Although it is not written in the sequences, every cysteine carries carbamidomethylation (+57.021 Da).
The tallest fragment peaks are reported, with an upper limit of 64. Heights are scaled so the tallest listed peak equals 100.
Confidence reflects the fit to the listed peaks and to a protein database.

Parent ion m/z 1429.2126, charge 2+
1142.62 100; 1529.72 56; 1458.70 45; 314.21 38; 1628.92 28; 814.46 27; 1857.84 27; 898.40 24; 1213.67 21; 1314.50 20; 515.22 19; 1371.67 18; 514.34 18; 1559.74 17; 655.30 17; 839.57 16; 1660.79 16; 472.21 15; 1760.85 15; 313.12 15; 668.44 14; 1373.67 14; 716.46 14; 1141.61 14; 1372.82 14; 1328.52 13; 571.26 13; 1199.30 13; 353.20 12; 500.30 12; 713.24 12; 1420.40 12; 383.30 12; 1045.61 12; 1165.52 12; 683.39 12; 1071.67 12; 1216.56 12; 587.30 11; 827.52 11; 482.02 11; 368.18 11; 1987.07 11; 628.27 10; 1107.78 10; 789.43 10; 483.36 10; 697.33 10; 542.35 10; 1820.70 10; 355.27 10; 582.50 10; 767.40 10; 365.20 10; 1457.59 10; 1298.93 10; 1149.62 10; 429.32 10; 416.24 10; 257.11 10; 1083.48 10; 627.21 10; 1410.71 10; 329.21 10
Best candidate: VTVSLWQGETQVASGTAPFGGEIIDER(+10), firm
Mods: a heavy SILAC label on R27 | Calculated monoisotopic mass: 2856.4169 Da | Mass error: -2.2 ppm | Bonds covered: 17 of 26 | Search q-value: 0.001 | Protein: Beta-galactosidase (lacZ, P00722) | Species: Escherichia coli
Fragment matches: {"314.21": "y(2)", "429.32": "y(3)", "472.21": "a(5)", "500.30": "b(5)", "542.35": "y(4)", "655.30": "y(5)", "668.44": "b(6)-H2O", "767.40": "y(6)-NH3", "814.46": "b(7)", "898.40": "y(8)", "1045.61": "y(9)", "1083.48": "b(10)-H2O", "1142.62": "y(10)", "1213.67": "y(11)", "1314.50": "y(12)", "1328.52": "b(12)", "1371.67": "y(13)", "1372.82": "y(13) isotope", "1420.40": "prec-H2O++", "1458.70": "y(14)", "1529.72": "y(15)", "1628.92": "y(16)", "1857.84": "y(18)", "1987.07": "y(19)"}

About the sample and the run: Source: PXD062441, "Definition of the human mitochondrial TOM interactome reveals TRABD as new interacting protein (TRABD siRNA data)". Sample from Homo sapiens. The study maps the human mitochondrial TOM complex interactome and identifies TRABD as a new interactor. In this dataset, HEK293 cells were treated with TRABD siRNA or non-targeting siRNA, SILAC labelled, and lysates were mixed to measure the effect of TRABD knockdown on the cellular proteome, in four biological replicates with a label switch. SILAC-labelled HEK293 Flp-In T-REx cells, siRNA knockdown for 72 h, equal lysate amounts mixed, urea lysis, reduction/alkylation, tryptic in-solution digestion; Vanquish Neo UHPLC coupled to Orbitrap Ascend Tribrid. Sample details: strain: HEK293 Flp-In T-REx; material: whole cell lysate; medium: SILAC DMEM high glucose with 10% dialyzed FBS; time: 72 h after siRNA transfection; silac mix: TRABD siRNA versus non-targeting siRNA. Protease for the digest: trypsin. Instrument: Orbitrap Ascend (fragmentation by HCD). Expect fragment mass errors of up to 0.5 m/z.